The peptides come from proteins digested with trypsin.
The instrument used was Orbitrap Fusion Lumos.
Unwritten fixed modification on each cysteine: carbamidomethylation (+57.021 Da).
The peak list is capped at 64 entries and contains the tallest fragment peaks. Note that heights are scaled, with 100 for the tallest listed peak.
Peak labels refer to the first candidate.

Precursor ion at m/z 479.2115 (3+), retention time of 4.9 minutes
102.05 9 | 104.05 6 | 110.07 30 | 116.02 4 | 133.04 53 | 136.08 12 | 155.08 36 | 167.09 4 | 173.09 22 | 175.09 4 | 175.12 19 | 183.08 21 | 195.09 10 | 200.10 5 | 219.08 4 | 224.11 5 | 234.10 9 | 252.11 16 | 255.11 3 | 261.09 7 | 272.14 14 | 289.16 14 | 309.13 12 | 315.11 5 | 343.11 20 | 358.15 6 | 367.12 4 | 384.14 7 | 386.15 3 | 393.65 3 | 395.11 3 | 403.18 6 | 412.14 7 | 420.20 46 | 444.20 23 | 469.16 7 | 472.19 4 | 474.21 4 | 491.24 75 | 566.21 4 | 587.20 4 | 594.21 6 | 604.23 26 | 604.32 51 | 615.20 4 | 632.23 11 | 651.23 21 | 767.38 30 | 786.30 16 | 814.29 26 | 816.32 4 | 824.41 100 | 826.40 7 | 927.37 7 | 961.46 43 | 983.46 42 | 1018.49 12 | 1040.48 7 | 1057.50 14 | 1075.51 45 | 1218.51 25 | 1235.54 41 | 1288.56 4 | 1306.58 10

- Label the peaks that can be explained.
  y7 (824.41), y4 (491.24), imm. C(cam) (133.04), y5 (604.32), y3 (420.20), y10 (1075.51), y8 (961.46), y11 (1235.54), y6 (767.38), imm. H (110.07), b8-H2O (814.29), y11-NH3 (1218.51), a2 (173.09), b2-H2O (183.08), b7-H2O (651.23), b3-H2O (343.11), y1 (175.12), internal GGH (252.11), y2 (289.16), y2-NH3 (272.14), y9 (1018.49), internal GGHG (309.13), imm. Y (136.08), y12 (1306.58), internal GH (195.09), a1 (102.05), b9-H2O (927.37), internal CGGH (412.14), imm. M (104.05), b6-H2O (594.21), internal HGY (358.15), y3-NH3 (403.18), internal GH-CO (167.09), y4-NH3 (474.21)

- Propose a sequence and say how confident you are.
  EACGGHGYLAMNR (confident)

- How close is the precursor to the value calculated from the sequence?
  Since the calculated m/z is 479.2117, the error works out to -0.4 ppm.